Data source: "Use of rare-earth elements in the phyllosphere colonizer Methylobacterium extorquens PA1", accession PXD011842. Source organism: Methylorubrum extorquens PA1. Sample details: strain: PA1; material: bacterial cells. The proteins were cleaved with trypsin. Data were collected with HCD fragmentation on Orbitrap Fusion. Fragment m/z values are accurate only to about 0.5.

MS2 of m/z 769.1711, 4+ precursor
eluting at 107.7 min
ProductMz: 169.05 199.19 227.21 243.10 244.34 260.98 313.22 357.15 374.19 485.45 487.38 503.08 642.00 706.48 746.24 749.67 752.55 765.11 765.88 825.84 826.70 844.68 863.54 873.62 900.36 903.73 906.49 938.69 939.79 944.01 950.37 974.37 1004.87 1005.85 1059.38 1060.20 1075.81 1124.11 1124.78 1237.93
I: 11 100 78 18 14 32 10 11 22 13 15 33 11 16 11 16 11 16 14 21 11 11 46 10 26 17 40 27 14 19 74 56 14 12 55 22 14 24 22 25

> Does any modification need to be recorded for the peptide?
No, nothing to report.

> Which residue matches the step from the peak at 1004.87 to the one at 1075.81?
The residue matching the gap of 70.94 is alanine (A), residue mass 71.04.

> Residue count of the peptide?
Its length is 28 residues.

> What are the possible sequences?
- ILMELDLEGIATSLKEEIATTTSELKPK, probability 0.99

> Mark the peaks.
a2 = 199.19 | b2 = 227.21 | y4 = 485.45 | b4 = 487.38 | y9++ = 503.08 | y21+++ = 749.67 | precursor-H2O++++ = 765.11 | y23+++ = 825.84 | y15++ = 844.68 | y24+++ = 863.54 | y8 = 903.73 | y25+++ = 906.49 | y17++ = 938.69 | y18++ = 974.37 | y9 = 1004.87 | y20++ = 1059.38 | y10 = 1075.81 | y23++ = 1237.93

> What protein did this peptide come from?
DNA-directed RNA polymerase subunit beta' (rpoC, A9W8N9), residues 190 to 217.